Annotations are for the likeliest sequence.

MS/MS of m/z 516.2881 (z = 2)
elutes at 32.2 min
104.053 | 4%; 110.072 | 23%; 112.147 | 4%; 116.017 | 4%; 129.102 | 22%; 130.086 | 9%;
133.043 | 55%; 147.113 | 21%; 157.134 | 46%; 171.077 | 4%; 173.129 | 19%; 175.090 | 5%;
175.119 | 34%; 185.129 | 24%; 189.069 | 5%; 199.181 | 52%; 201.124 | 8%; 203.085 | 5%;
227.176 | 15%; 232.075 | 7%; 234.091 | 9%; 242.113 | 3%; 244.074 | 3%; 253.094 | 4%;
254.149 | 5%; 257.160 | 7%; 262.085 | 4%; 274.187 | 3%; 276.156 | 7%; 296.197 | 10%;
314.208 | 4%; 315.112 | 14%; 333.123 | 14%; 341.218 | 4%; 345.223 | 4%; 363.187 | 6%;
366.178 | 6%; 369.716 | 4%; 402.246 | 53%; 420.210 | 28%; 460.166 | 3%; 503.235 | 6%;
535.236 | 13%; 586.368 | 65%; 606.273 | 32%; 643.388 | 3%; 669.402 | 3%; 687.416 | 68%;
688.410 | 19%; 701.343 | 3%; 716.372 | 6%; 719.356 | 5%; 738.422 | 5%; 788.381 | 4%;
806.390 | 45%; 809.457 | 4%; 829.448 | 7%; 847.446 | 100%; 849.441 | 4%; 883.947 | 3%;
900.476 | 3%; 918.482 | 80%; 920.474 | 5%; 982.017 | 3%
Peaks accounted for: 847.446: y8; 918.482: y9; 687.416: y7; 586.368: y6; 133.043: immonium C(cam); 402.246: y4; 157.134: a2; 175.119: y1; 185.129: b2; 333.123: internal AC[Carbamidomethyl]T; 315.112: internal AC[Carbamidomethyl]T-18; 234.091: internal C[Carbamidomethyl]T-28; 257.160: y2-17; 232.075: internal AC[Carbamidomethyl]; 262.085: internal C[Carbamidomethyl]T; 341.218: internal LGAV; 345.223: y3; 274.187: y2; 669.402: y7-18; 900.476: y9-18; 244.074: internal C[Carbamidomethyl]T-18
Match: IAC[Carbamidomethyl]TALGAVR (confidence 70%); alternatively LAC[Carbamidomethyl]TALGAVR (confidence 25%)

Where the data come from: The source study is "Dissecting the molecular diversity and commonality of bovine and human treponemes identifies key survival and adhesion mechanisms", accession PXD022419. Conditions of this sample: organism: Treponema pedis; material: cell pellet. The protease used was trypsin. Instrument: Q Exactive.